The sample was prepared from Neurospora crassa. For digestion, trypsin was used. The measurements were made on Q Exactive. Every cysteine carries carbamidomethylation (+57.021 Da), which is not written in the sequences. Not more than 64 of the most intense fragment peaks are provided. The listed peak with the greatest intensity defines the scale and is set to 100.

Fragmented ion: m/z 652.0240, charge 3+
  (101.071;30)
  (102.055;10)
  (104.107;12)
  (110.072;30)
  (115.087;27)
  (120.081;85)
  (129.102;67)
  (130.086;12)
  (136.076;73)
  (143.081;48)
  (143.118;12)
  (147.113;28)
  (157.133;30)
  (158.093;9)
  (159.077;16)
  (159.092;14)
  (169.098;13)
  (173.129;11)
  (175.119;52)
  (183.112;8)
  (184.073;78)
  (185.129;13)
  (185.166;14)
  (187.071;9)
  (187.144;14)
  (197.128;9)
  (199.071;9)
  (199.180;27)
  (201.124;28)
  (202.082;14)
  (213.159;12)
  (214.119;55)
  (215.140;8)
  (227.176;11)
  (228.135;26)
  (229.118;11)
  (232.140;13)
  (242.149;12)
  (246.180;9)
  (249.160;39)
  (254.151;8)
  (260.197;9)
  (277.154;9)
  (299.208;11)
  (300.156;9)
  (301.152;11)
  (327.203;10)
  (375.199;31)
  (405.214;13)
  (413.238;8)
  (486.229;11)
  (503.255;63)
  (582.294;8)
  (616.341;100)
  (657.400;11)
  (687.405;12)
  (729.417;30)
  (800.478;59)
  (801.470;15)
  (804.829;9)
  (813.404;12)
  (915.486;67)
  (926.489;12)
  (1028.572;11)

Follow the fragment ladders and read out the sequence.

The neutral mass of the precursor (m/z 652.0240, 3+) is 1953.050 Da.

y ions read from the C-terminal end; the starting point is water plus a proton (19.018):
y1 175.119: +156.101 = R
y2 232.140: +57.021 = G
y3 375.199: +143.059 = E(+14.02)
y4 503.255: +128.056 = Q
y5 616.341: +113.086 = L/I
y6 729.417: +113.076 = L/I
y ion 915.486: +186.069 = possibly W, or A + D, or E + G
y ion 1028.572: +113.086 = L/I
Last y ion to MH+: 925.49 = an unassigned stretch

The b-ion series, read from the N-terminus, with a start of 1.007 (one proton):
b2 143.081: +142.074 = perhaps A + A
b3 214.119: +71.038 = A
b4 327.203: +113.084 = L/I
b ion 813.404: +486.201 = an unassigned stretch
b ion 926.489: +113.085 = L/I

Sequence with mass gaps: (142.074 Da)AL(486.201 Da)LL(186.069 Da)LLQE[+14.0157]GR. Leu and Ile weigh the same, so both are written L.

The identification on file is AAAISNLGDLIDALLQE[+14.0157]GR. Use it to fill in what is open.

AA weighs 142.074, for the gap of 142.074.
SNLGD weighs 486.207, for the gap of 486.201.
DA weighs 186.064, for the gap of 186.069.
The whole peptide comes to 1953.053 Da, against 1953.050 measured.

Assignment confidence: strong
Marked peaks: 101.071 = Imm-Q, 115.087 = a2, 143.081 = b2, 157.133 = internal AI-CO, 158.093 = y1-NH3, 159.077 = internal DA-CO, 173.129 = internal IS-CO, 175.119 = y1, 183.112 = internal IS-H2O, 184.073 = internal SN-H2O, 185.129 = internal AI, 187.071 = internal DA, 199.180 = internal LI-CO, 201.124 = internal IS, 202.082 = internal SN, 214.119 = b3, 227.176 = internal LI, 228.135 = internal NL, 229.118 = internal DL, 232.140 = y2, 242.149 = internal LQ, 299.208 = a4, 300.156 = y5-NH3++, 327.203 = b4, 375.199 = y3, 413.238 = internal LIDA, 486.229 = y4-NH3, 503.255 = y4, 616.341 = y5, 729.417 = y6, 813.404 = b9, 915.486 = y8, 926.489 = b10, 1028.572 = y9